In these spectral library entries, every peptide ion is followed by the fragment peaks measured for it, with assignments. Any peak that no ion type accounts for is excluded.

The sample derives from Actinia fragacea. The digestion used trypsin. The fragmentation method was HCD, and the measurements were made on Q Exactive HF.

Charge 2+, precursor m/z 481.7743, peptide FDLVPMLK
104.054 16 imm(M)
120.081 999 imm(F)
129.103 93 y1-H2O
130.087 41 y1-NH3
147.113 99 y1
201.107 27 int PM-CO
201.124 36 int DL-CO
229.101 110 int PM
229.119 22 int DL
235.108 108 a2
242.187 23 y2-H2O
260.197 98 y2
263.103 140 b2
294.181 59 y5 2+
328.168 13 int VPM
342.185 74 int PML
376.187 48 b3
391.237 25 y3
488.290 377 y4
587.358 53 y5
700.443 58 y6
815.469 52 y7
Probability: 99%